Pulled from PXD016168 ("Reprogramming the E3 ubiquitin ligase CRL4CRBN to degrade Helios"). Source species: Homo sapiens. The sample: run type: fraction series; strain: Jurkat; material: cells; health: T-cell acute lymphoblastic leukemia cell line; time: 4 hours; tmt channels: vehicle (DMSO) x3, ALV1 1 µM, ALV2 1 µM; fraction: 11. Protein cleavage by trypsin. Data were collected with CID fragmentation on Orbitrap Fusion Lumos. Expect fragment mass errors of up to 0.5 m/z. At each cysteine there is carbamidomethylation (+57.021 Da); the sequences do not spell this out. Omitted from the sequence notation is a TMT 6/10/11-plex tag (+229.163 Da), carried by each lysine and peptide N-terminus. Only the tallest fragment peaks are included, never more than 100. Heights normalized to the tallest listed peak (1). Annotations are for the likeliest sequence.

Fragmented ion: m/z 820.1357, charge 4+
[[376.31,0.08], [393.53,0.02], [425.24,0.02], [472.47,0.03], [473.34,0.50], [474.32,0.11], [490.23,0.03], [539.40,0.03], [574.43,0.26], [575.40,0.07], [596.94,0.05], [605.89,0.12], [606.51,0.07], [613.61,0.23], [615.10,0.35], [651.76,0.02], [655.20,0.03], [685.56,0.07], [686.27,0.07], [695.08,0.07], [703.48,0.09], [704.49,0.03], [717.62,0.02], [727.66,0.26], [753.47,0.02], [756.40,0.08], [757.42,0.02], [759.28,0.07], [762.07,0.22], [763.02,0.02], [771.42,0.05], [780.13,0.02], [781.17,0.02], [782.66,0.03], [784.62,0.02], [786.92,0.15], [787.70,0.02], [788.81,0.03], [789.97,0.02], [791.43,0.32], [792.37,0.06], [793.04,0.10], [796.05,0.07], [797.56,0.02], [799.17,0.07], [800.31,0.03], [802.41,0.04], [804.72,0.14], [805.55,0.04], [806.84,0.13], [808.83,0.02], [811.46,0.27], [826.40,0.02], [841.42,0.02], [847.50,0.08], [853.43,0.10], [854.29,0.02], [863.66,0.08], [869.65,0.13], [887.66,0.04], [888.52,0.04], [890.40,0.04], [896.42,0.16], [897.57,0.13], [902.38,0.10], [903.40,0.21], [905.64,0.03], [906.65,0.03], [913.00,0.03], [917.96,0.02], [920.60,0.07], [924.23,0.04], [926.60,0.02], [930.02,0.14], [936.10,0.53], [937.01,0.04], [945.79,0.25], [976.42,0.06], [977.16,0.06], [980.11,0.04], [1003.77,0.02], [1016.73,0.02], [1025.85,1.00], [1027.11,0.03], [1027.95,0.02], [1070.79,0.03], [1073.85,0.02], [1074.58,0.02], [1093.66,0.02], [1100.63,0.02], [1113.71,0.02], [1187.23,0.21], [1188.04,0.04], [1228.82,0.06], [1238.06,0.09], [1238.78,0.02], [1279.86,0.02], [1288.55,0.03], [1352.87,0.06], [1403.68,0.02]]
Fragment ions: no ion series assigned
Sequence: unknown